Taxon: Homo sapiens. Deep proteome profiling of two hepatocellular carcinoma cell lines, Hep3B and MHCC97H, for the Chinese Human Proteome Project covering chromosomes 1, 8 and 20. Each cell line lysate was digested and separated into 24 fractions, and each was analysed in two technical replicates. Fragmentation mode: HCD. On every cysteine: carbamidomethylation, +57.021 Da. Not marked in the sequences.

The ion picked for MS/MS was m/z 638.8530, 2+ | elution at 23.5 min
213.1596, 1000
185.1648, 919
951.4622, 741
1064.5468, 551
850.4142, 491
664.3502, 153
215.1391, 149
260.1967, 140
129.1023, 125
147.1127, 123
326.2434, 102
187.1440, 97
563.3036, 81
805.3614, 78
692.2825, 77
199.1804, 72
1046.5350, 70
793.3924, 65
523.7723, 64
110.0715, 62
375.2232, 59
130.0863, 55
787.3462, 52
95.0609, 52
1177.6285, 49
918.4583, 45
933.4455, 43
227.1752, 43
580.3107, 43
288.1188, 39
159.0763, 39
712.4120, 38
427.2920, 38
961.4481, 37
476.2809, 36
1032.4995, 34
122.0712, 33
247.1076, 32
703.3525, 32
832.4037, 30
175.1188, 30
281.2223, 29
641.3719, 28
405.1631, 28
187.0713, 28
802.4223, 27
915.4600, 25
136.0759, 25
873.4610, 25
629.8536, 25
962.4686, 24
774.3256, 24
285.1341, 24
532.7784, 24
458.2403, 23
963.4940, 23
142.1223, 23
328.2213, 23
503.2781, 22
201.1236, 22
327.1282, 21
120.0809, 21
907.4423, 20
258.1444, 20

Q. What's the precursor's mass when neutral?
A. By the relation M = (m/z − 1.00728) × 2, M is 1275.691 Da.

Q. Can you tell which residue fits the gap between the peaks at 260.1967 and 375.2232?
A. It works out to 115.0265, which fits aspartate (D) (residue mass 115.0269).

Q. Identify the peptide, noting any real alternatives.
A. VLLTGETSTDLK
Confidence: 0.99

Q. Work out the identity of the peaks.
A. {"147.1127": "y1", "260.1967": "y2", "375.2232": "y3", "563.3036": "y5", "664.3502": "y6", "793.3924": "y7", "850.4142": "y8", "951.4622": "y9", "1064.5468": "y10", "532.7784": "y10++", "1177.6285": "y11", "213.1596": "b2", "326.2434": "b3", "427.2920": "b4", "129.1023": "y1-H2O", "130.0863": "y1-NH3", "832.4037": "y8-H2O", "933.4455": "y9-H2O", "1046.5350": "y10-H2O", "523.7723": "y10-H2O++", "580.3107": "y11-H2O++", "185.1648": "a2", "629.8536": "p-H2O++", "159.0763": "TG internal", "187.0713": "GE internal", "187.1440": "LT-CO internal", "199.1804": "LL-CO internal", "215.1391": "LT internal", "227.1752": "LL internal", "288.1188": "TGE internal", "328.2213": "LLT internal", "405.1631": "TSTD internal"}

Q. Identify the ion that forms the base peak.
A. The peak at m/z 213.1596 comes from b2, that is, the first 2 residues (VL), charge 1+.

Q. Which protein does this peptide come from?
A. U5 small nuclear ribonucleoprotein 200 kDa helicase (SNRNP200, O75643), residues 1406 to 1417.